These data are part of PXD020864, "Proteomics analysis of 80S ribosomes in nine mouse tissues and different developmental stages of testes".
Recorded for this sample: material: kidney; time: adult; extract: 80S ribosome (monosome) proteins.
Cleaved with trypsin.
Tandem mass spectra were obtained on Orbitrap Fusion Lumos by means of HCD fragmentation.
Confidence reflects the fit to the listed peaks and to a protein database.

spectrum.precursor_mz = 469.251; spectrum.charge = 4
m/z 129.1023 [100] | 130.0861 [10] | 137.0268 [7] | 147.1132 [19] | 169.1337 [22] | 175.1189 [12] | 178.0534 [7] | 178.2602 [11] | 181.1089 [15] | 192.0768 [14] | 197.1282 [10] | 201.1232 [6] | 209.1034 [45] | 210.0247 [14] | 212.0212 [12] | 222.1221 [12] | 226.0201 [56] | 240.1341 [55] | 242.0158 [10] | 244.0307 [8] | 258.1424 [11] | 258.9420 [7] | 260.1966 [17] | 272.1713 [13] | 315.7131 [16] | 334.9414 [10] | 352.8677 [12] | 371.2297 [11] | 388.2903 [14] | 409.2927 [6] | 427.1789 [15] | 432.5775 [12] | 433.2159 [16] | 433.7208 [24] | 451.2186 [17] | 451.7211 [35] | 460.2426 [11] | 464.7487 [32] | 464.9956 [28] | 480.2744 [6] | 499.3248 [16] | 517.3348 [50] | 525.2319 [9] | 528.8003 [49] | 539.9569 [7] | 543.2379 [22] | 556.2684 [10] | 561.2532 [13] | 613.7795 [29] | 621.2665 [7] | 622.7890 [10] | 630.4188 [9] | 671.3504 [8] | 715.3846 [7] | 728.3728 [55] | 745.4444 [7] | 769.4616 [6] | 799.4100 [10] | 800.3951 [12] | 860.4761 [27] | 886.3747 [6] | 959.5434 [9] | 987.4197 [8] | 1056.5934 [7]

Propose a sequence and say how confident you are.
EKTSDEKPVDDIEKIK
Confidence: 99%

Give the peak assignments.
[(129.1023, "y1-H2O"), (130.0861, "y1-NH3"), (147.1132, "y1"), (169.1337, "internal PV-CO"), (197.1282, "internal PV"), (240.1341, "b2-H2O"), (258.1424, "b2"), (260.1966, "y2"), (315.7131, "y5++"), (352.8677, "y9+++"), (371.2297, "internal IEK"), (388.2903, "y3"), (464.7487, "p-H2O++++"), (464.9956, "p-NH3++++"), (480.2744, "y8++"), (499.3248, "y4-H2O"), (517.3348, "y4"), (528.8003, "y9++"), (543.2379, "b5-H2O"), (556.2684, "b10-H2O++"), (561.2532, "b5"), (613.7795, "b11-H2O++"), (622.7890, "b11++"), (630.4188, "y5"), (745.4444, "y6"), (860.4761, "y7"), (959.5434, "y8"), (1056.5934, "y9")]

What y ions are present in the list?
y1, y2, y3, y4, y5, y6, y7, y8 and y9.

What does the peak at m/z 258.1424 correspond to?
That's b2 at m/z 258.1424, in other words the first 2 residues (EK), charge 1+.

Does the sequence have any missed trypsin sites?
2 altogether: after K2 and K14.